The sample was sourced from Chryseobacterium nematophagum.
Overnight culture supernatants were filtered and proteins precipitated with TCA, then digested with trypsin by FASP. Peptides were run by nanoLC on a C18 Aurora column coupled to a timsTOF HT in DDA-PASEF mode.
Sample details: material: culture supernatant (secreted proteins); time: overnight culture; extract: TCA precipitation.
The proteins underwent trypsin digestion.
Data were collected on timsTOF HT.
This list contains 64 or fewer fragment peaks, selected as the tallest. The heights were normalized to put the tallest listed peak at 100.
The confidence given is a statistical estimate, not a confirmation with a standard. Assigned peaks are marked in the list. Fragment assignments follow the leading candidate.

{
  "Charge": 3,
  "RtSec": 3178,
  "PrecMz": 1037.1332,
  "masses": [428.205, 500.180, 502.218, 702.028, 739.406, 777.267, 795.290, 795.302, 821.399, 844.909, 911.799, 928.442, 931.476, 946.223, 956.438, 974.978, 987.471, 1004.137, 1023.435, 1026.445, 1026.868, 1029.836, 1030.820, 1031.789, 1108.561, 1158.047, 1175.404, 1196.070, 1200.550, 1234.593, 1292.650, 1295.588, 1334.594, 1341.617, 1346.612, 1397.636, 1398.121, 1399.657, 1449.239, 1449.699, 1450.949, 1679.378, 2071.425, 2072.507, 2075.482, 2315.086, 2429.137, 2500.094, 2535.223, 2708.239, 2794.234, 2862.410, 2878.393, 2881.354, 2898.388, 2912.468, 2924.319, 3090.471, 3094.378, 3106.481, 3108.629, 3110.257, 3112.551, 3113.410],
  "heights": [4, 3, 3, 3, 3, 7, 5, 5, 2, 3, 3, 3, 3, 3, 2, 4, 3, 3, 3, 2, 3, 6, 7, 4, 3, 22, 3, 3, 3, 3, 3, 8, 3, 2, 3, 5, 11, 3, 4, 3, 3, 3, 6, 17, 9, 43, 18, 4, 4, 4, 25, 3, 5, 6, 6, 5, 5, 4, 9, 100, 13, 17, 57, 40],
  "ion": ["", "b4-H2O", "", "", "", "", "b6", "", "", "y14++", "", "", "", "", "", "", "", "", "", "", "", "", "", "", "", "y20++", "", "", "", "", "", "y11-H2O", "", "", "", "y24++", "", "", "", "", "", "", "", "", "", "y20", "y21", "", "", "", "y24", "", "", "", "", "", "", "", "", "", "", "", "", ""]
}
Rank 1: WESDYNPEETGLLYVDHC[Carbamidomethyl]VGNVGWNR
How sure: tentative, 60%
Close rivals: nothing close